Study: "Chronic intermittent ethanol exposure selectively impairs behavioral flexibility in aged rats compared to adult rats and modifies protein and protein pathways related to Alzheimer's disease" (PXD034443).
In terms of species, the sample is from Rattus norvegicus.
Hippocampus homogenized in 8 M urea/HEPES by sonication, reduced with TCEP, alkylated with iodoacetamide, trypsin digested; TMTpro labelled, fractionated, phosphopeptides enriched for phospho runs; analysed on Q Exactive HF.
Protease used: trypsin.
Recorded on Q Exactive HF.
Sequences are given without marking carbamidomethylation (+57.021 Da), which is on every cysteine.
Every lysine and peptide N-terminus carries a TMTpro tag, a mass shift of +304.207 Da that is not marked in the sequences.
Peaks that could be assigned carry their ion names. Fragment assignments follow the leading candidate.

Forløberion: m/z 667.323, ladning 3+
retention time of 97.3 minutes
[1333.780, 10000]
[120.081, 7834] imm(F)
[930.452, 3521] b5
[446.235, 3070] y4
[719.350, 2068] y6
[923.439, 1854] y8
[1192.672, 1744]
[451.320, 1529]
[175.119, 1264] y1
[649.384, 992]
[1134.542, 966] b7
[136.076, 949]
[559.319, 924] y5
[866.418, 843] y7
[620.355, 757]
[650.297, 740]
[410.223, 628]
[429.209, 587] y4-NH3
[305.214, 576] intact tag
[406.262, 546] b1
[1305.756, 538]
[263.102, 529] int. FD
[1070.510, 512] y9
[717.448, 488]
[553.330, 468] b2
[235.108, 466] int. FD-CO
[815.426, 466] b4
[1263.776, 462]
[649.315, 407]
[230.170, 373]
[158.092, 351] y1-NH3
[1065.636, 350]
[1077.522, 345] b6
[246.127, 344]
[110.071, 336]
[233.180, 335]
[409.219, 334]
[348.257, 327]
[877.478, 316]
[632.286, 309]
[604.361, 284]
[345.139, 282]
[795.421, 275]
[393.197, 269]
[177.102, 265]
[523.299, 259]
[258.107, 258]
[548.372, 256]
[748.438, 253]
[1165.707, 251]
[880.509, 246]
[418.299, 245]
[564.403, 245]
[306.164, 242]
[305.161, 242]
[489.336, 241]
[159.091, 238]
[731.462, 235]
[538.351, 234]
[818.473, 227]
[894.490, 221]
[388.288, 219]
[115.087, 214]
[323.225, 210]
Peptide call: TFDFDFGFCIPSSR [99%]
Modifications: only the fixed ones; Chemical formula: C86[13C]7H131N19[15N]2O26S; Theoretical neutral mass: 1998.9470 Da; Intensity explained: 49%; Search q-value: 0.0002; Neutral mass: 1998.947 Da; Stretches of unproven order: D3-F4, P11-S13